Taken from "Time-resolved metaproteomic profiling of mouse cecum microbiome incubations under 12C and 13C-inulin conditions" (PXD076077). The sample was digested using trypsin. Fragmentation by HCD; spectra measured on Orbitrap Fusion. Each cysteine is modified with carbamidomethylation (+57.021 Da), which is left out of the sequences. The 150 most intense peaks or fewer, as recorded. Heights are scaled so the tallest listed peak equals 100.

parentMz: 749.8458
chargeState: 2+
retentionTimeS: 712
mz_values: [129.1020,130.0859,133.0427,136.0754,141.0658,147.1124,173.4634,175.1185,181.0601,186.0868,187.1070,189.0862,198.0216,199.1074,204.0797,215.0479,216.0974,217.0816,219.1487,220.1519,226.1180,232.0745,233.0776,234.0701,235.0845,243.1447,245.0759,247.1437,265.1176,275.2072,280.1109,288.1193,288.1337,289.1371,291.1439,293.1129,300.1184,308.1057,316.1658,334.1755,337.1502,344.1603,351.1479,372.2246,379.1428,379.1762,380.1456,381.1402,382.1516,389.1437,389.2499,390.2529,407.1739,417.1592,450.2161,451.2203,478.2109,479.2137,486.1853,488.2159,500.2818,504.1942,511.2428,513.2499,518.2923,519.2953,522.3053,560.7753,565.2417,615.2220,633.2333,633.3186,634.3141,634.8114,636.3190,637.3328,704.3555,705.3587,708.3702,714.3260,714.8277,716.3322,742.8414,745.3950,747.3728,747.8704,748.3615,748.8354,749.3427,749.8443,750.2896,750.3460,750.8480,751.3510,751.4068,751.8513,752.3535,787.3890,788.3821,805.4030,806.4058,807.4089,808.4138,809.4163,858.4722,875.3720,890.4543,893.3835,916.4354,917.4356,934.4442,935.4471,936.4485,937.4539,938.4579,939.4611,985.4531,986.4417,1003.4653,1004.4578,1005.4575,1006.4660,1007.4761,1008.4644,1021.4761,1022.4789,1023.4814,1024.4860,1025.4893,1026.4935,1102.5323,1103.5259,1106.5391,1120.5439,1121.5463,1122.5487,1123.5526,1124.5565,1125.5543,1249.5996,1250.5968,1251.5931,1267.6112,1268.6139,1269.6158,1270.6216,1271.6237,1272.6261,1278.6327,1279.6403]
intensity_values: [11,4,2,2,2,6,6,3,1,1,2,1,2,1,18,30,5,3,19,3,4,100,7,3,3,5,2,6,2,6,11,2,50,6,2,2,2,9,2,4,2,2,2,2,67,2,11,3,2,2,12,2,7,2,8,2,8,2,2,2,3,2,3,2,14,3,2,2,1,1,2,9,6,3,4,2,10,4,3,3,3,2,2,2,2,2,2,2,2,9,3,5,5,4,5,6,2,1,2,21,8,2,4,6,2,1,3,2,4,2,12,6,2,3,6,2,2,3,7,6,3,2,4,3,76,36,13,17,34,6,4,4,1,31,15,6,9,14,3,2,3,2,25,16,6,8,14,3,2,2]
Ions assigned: 129.1020 y1-18 | 130.0859 y1-17 | 133.0427 immonium C(cam) | 147.1124 y1 | 187.1070 internal VS | 189.0862 internal SE-28 | 204.0797 a2 | 217.0816 internal SE | 219.1487 internal FV-28 | 220.1519 internal FV-28 M+1 | 232.0745 b2 | 233.0776 b2 M+1 | 243.1447 internal NK | 245.0759 internal DE | 247.1437 internal FV | 275.2072 y2 | 280.1109 internal CF-28 | 288.1193 internal TAD | 308.1057 internal CF | 316.1658 internal FVS-18 | 334.1755 internal FVS | 351.1479 a3 | 372.2246 y3-17 | 379.1428 b3 | 380.1456 b3 M+1 | 389.2499 y3 | 390.2529 y3 M+1 | 407.1739 internal CFV | 417.1592 internal ETAD | 450.2161 a4 | 451.2203 a4 M+1 | 478.2109 b4 | 479.2137 b4 M+1 | 500.2818 y4-18 | 511.2428 y9^2+ | 518.2923 y4 | 519.2953 y4 M+1 | 560.7753 y10^2+ | 565.2417 b5 | 633.3186 y5 | 634.3141 y11^2+ | 634.8114 y11^2+ M+1 | 704.3555 y6 | 705.3587 y6 M+1 | 714.3260 y12^2+ | 714.8277 y12^2+ M+1 | 749.8443 precursor^2+ | 750.3460 precursor^2+ M+1 | 750.8480 precursor^2+ M+2 | 751.3510 precursor^2+ M+3 | 787.3890 y7-18 | 788.3821 y7-17 | 805.4030 y7 | 806.4058 y7 M+1 | 807.4089 y7 M+2 | 916.4354 y8-18 | 917.4356 y8-18 M+1 | 934.4442 y8 | 935.4471 y8 M+1 | 936.4485 y8 M+2 | 1003.4653 y9-18 | 1021.4761 y9 | 1022.4789 y9 M+1 | 1023.4814 y9 M+2 | 1024.4860 y9 M+3 | 1102.5323 y10-18 | 1103.5259 y10-18 M+1 | 1120.5439 y10 | 1121.5463 y10 M+1 | 1122.5487 y10 M+2 | 1123.5526 y10 M+3 | 1249.5996 y11-18 | 1250.5968 y11-17 | 1251.5931 y11-17 M+1 | 1267.6112 y11 | 1268.6139 y11 M+1 | 1269.6158 y11 M+2 | 1270.6216 y11 M+3
Potential peptides: {"ACFVSETADENKK": "99%"}
Modifications: only the fixed ones
Molecular formula: C62H99N17O24S
Backbone bonds with an ion: 12 of 12
Precursor neutral mass: 1497.677 Da
Order not fixed by the main ion series: none